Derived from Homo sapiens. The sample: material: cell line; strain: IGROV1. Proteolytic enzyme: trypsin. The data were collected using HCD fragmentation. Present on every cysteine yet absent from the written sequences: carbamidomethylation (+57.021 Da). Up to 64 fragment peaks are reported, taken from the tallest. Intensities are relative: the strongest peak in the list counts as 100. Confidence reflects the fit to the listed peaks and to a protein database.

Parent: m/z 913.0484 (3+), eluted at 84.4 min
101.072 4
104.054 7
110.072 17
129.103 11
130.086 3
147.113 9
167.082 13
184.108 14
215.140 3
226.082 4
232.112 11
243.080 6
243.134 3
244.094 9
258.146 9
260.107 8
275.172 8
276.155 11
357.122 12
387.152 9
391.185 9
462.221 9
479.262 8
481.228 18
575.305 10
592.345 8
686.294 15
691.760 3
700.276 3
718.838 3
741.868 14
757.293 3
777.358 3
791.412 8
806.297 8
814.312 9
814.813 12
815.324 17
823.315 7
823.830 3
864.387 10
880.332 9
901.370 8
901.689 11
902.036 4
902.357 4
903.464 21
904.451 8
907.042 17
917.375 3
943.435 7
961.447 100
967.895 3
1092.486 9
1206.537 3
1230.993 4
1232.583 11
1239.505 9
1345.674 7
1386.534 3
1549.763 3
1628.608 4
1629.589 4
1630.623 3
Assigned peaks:
961.447	y9
481.228	y9 2+
110.072	imm. H
907.042	precursor-H2O 3+
814.813	b14-NH3 2+
357.122	b3-NH3
276.155	y2
232.112	a2
129.103	y1-H2O
864.387	y8
575.305	y5
1092.486	y10
814.312	b14-H2O 2+
258.146	y2-H2O
244.094	int(NE)
462.221	y4
147.113	y1
387.152	int(PSSD)
880.332	b15-NH3 2+
391.185	y3
1239.505	y22 2+
260.107	b2
823.315	b14 2+
943.435	y9-H2O
104.054	imm. M
243.080	b2-NH3
101.072	a1
1628.608	b14-NH3
226.082	int(NE-H2O)
1230.993	y22-NH3 2+
1206.537	y11
700.276	b12-H2O 2+
130.086	y1-NH3
917.375	y16 2+
777.358	y7
967.895	y17 2+
757.293	b13-H2O 2+
Top candidate: QMNENSVTHCSENNMPSSDLADEK
Conf.: 99%
Mods: only the fixed ones; Theoretical neutral mass: 2736.1062 Da; Explained intensity: 64%; Backbone bonds with an ion: 13 of 23; Protein match: Protein SCAF11 (SCAF11, Q99590); Location: 743-766; Protein's organism: Homo sapiens; Stretches of unproven order: Q1-M2, N3-V7, H9-N13, S18-D19